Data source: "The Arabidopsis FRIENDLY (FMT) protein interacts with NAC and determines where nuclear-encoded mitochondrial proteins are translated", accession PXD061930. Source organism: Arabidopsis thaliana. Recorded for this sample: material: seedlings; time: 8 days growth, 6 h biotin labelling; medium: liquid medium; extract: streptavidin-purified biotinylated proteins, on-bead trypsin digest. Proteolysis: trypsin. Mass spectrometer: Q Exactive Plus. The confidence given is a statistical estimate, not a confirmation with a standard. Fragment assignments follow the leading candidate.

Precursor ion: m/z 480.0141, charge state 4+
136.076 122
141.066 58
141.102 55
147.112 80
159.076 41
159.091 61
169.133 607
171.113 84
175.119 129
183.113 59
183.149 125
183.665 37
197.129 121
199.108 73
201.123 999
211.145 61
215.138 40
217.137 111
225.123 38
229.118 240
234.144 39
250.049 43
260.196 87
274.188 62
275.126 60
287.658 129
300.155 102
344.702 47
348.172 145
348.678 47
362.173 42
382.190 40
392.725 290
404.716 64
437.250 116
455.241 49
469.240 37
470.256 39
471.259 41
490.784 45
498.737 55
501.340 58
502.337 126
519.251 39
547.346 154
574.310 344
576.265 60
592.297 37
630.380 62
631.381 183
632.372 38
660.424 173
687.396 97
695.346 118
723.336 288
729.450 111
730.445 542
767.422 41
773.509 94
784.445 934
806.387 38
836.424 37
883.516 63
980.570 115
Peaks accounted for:
m/z 784.445: y6
m/z 574.310: y4
m/z 392.725: y6++
m/z 723.336: b6
m/z 175.119: y1
m/z 287.658: y4++
m/z 136.076: Y immonium
m/z 695.346: a6
m/z 437.250: y3
m/z 980.570: y8
m/z 217.137: a2
m/z 687.396: y5
m/z 883.516: y7
m/z 274.188: y2
m/z 576.265: b5
m/z 455.241: int. HGFI
m/z 490.784: y8++
m/z 362.173: b6++
m/z 767.422: y6-NH3
m/z 382.190: b3
m/z 519.251: b4
m/z 836.424: b7
m/z 469.240: b8++
Hits:
#1 LMHHGFITPVPLHYVR, 99%
Mods: none
Elemental formula: C91H137N25O19S
Monoisotopic mass: 1916.0243 Da
Mass error: +1.5 ppm
Bonds covered: 13 of 15
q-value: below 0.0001
Measured neutral mass: 1916.027 Da
Residues whose order the peaks leave open: L1-H3